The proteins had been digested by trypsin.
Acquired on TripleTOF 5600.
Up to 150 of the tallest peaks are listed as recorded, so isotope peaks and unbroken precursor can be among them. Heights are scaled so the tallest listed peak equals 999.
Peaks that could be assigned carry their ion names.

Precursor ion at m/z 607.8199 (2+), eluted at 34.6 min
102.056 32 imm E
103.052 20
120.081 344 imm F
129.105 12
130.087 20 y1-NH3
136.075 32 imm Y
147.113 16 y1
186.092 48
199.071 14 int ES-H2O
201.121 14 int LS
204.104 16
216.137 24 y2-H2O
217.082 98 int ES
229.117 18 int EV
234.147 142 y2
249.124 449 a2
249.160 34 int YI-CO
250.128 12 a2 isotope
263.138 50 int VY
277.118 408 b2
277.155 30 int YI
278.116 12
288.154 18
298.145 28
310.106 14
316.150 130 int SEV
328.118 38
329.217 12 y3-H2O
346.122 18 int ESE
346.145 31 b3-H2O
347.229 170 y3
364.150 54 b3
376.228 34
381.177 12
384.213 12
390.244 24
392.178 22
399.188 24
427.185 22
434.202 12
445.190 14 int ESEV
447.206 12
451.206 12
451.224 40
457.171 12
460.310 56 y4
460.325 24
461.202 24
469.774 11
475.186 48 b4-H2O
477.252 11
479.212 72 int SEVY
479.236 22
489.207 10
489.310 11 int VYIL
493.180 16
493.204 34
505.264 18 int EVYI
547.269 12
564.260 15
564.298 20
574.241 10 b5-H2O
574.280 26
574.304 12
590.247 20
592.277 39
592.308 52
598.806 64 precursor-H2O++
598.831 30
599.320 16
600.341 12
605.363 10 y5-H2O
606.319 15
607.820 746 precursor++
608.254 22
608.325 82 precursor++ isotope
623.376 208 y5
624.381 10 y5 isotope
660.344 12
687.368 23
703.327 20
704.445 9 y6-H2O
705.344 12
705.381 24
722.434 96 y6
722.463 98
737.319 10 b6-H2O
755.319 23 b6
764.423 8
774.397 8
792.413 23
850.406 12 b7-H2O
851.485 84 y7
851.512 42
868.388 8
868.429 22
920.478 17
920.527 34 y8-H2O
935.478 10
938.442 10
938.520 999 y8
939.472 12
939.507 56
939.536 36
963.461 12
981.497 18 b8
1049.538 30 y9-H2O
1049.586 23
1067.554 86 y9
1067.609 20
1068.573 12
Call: FESEVYILSK, confident
Modifications: none | Theoretical neutral mass: 1213.6231 Da | Mass error: +1.8 ppm | Matched intensity: 78% | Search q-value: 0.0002 | From protein: Elongation factor Tu (tufA, P0A6N3) | Position in protein: 305-314 | Order taken from the database: none